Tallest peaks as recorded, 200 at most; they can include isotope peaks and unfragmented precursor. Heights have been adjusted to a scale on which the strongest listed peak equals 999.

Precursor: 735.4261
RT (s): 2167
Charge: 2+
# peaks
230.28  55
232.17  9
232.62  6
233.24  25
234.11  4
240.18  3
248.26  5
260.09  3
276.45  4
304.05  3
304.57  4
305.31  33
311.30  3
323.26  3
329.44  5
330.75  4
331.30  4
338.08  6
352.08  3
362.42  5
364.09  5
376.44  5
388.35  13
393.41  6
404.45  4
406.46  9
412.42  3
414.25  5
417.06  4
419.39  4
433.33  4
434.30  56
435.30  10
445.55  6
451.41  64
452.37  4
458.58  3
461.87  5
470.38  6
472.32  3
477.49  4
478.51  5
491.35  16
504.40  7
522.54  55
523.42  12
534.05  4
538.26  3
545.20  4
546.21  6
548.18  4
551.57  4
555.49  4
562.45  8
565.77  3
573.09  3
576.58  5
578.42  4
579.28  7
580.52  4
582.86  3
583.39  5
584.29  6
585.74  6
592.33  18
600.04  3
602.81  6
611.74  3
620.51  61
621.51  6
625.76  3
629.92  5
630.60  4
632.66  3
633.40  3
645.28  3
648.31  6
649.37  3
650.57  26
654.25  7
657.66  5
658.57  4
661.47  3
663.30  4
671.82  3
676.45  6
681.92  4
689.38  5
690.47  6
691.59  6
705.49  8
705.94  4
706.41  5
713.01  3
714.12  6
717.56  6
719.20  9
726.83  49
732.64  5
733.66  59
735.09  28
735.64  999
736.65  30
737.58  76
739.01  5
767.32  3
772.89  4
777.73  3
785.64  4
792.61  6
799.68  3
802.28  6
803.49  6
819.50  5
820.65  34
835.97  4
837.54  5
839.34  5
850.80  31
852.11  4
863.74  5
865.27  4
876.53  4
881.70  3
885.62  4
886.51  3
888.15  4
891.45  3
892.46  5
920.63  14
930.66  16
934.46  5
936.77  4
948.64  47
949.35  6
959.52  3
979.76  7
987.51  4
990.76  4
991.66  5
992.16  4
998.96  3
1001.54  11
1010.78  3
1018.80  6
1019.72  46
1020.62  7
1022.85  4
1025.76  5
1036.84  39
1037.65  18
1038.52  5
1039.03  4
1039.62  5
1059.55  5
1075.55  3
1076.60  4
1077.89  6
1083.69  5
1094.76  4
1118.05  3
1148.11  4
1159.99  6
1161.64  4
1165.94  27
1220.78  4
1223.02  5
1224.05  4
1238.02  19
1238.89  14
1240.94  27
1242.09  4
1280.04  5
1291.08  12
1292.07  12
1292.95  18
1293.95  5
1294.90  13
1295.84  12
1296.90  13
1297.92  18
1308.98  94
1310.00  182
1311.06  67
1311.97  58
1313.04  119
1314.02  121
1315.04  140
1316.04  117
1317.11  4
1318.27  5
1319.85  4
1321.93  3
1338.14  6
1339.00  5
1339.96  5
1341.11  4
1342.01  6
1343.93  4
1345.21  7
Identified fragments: y1 +K[+304.2071] at 451.41, y2 +A at 522.54, y3 +Q at 650.57, y4 +S at 737.58, y5 +L at 850.80, y6 +E at 979.76, y7 +G at 1036.84, b1 +[+304.2071]-E at 434.30, b2 +G at 491.35, b3 +E at 620.51, b5 +LS at 820.65, b6 +Q at 948.64, b7 +A at 1019.72, y7-H2O at 1018.80, b6-H2O at 930.66, a1 at 406.46, p-H2O²⁺ at 726.83, b1 13C at 435.30, y1 13C at 452.37, y2 13C at 523.42, b3 13C at 621.51, b7 13C at 1020.62, y7 13C at 1037.65
Best candidate: [+304.2071]-EGELSQAK[+304.2071] [0.99]
Mods: a TMTpro tag on the N-terminus and a TMTpro tag on K8; Elemental formula: C51[13C]14H110N12[15N]4O21; Calculated monoisotopic mass: 1468.8383 Da; Error: -0.4 ppm; Intensity explained: 19%; Cleavages seen: 7 of 7; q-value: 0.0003; Source protein: A-kinase anchor protein 5 (Akap5, D3YVF0); Residues: 369-376; Species: Mus musculus; Precursor neutral mass: 1468.838 Da; Residues the ladder does not order: none

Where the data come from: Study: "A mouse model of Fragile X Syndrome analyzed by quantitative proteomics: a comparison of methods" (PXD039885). Sample from Mus musculus. Cryopulverized cerebellum lysed by sonication, DTT/CAA, SP3 cleanup and on-bead Trypsin/LysC digestion; TMTpro labeling and high pH reverse phase fractionation; EASY-nLC 1200, 50 cm EASY-Spray column, Orbitrap Eclipse with MS2, SPS-MS3 or RTS-MS3 acquisition. Sample conditions: material: cerebellum; tmt mix: wild type and Fmr1 knockout. The sample was digested using trypsin. Instrument and fragmentation method: Orbitrap Eclipse, HCD. Low-resolution MS/MS; allow 0.5 m/z on fragment masses.